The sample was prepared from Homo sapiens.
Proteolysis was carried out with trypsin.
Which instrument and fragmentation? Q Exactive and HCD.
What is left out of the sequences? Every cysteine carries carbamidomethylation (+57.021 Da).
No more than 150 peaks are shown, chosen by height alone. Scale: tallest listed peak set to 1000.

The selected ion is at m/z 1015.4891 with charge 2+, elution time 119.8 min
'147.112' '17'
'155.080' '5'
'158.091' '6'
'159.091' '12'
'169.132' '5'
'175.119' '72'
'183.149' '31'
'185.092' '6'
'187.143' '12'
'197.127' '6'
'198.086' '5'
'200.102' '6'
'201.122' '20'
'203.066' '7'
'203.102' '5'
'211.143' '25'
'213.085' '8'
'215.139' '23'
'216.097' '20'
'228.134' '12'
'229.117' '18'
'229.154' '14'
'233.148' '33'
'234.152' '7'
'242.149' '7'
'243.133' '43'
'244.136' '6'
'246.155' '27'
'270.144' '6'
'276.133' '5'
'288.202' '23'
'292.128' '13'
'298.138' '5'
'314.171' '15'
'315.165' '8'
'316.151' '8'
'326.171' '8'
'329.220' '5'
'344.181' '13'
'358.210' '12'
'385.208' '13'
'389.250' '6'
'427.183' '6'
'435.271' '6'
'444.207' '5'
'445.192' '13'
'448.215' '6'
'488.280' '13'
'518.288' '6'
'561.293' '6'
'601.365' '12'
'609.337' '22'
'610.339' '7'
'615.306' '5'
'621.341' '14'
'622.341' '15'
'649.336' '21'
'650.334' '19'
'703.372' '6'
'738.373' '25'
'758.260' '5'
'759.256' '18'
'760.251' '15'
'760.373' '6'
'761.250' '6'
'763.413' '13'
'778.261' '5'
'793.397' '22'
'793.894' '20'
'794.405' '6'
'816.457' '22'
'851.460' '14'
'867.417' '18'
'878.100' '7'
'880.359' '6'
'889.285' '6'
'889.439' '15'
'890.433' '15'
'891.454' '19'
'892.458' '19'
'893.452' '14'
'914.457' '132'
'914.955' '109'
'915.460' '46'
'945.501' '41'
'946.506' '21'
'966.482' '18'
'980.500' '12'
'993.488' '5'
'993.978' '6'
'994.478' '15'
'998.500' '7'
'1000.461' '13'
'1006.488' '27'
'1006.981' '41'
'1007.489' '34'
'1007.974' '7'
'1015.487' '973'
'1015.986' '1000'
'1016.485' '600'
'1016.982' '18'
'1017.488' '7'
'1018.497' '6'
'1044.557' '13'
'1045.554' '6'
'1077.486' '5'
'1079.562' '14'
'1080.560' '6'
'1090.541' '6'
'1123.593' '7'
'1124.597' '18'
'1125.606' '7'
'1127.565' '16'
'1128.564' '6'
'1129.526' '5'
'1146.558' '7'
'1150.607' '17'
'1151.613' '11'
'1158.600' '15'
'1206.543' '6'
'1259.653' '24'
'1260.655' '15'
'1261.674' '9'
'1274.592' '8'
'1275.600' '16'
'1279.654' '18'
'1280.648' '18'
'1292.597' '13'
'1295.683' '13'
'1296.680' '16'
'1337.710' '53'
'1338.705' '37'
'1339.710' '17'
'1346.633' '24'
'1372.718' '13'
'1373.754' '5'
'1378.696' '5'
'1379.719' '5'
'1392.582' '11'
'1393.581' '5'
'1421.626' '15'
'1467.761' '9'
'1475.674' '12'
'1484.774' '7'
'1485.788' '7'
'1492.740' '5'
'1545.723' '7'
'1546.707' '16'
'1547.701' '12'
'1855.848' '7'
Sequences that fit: unknown